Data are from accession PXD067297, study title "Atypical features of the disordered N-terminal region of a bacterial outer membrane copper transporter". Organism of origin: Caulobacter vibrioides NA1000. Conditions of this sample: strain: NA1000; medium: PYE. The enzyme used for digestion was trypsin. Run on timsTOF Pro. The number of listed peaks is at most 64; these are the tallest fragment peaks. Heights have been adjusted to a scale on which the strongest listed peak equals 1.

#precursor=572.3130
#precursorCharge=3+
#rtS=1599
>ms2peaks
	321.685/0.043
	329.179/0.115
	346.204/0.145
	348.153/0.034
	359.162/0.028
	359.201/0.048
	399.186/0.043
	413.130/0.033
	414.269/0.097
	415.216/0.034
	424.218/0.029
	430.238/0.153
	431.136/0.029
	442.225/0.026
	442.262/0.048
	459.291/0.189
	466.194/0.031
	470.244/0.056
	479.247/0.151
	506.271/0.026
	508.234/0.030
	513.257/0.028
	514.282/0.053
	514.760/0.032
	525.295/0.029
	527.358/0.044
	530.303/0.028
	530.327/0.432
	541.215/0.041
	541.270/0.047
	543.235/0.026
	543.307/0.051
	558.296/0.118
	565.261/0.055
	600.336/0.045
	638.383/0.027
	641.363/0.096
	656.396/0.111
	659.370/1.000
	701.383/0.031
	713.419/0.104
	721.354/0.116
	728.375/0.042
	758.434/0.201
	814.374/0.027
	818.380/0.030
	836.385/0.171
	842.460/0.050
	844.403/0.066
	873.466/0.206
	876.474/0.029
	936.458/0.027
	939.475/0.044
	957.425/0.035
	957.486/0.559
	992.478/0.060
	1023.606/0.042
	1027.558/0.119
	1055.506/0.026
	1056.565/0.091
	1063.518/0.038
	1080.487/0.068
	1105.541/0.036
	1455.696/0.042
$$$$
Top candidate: LKTALEGEDVEAIQAK [99%]
PTMs: none; Elemental formula: C74H127N19O27; Calculated mass: 1713.9149 Da; Precursor mass error: +1.3 ppm; Explained intensity: 65%; Species: Caulobacter vibrioides; Neutral mass: 1713.917 Da; Peptide ends: one end was not made by the enzyme; Stretches of unproven order: L1-A4, Q14-K16
Fragment assignments: 329.179 [y3-NH3+], 346.204 [y3+], 414.269 [b4+], 415.216 [internal TALE], 442.225 [internal EAIQ], 442.262 [y4-NH3+], 459.291 [y4+], 470.244 [b9-H2O++], 479.247 [b9++], 527.358 [b5+], 530.327 [y5+], 638.383 [b6-H2O+], 641.363 [y6-H2O+], 656.396 [b6+], 659.370 [y6+], 713.419 [b7+], 728.375 [y14-H2O++], 758.434 [y7+], 842.460 [b8+], 873.466 [y8+], 939.475 [b9-H2O+], 957.486 [b9+], 1056.565 [b10+]